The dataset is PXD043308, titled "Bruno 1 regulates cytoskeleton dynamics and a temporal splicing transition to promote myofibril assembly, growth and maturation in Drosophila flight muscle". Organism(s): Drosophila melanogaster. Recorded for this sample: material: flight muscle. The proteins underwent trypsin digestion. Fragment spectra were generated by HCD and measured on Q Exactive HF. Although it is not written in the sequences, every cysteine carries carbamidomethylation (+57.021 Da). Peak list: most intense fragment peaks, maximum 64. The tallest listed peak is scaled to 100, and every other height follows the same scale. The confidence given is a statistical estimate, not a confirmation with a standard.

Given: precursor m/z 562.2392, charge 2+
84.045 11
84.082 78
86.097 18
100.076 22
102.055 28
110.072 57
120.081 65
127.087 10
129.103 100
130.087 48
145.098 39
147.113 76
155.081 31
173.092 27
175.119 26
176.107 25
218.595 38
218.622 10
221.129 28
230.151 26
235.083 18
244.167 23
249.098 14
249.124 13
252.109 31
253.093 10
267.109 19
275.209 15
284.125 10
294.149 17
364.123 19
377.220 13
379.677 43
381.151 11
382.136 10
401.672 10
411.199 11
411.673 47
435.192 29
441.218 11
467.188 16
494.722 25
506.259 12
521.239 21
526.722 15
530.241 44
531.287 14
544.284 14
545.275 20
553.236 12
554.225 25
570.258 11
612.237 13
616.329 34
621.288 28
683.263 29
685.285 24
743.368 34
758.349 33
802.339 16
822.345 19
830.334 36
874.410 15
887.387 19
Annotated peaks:
- y1, 147.113
- y2, 294.149
- y3, 441.218
- y4, 570.258
- y5, 685.285
- y6, 822.345
- y6++, 411.673
- y8++, 526.722
- b2, 173.092
- b5, 554.225
- b6, 683.263
- b7, 830.334
- y1-H2O, 129.103
- y1-NH3, 130.087
- y2-CH4SO, 230.151
- y3-CH4SO, 377.220
- y4-CH4SO, 506.259
- y5-CH4SO, 621.288
- y6-CH4SO, 758.349
- y6-CH4SO++, 379.677
- y7-CH4SO, 887.387
- y7-H2O++, 467.188
- y8-CH4SO++, 494.722
- b2-H2O, 155.081
- b3-H2O, 284.125
- a2, 145.098
- a7, 802.339
- precursor-CH4SO++, 530.241
- precursor-H2O++, 553.236
- int EHD-H2O, 364.123
- int EHD, 382.136
- immonium E-H2O, 84.045
- immonium K-NH3, 84.082
- immonium E, 102.055
- immonium H, 110.072
- immonium F, 120.081
Putative IDs: {"ATEHDEFM(ox)K": "99%"}
Formula: C47H70N12O18S | Error: -1.2 ppm | Matched intensity: 67% | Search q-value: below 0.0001 | Precursor neutral mass: 1122.464 Da